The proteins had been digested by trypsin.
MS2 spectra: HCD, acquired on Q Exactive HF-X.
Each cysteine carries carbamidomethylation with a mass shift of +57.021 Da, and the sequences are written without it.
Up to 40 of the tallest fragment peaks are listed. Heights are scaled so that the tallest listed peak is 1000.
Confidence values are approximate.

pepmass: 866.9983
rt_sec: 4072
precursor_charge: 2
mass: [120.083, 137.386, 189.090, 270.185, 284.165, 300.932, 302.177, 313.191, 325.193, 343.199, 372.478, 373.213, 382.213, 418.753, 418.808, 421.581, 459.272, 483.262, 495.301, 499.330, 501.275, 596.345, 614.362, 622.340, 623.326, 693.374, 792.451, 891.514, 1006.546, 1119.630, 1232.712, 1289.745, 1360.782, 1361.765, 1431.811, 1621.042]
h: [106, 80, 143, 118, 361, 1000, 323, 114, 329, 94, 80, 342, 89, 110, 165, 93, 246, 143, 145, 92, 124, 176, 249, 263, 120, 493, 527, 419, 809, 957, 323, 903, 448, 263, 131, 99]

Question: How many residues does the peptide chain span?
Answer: Peptide length = 17 residues.

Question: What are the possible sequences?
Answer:
* TSLAAGLLDVVAYNVAR	very high

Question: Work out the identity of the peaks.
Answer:
1119.630  y10
1289.745  y12
1006.546  y9
792.451  y7
693.374  y6
1360.782  y13
891.514  y8
284.165  b3-H2O
373.213  b4
302.177  b3
1232.712  y11
622.340  y5
614.362  b7
459.272  y4
596.345  b7-H2O
483.262  b6-H2O
189.090  b2
1431.811  y14
501.275  b6
270.185  VVA internal
313.191  LAAG internal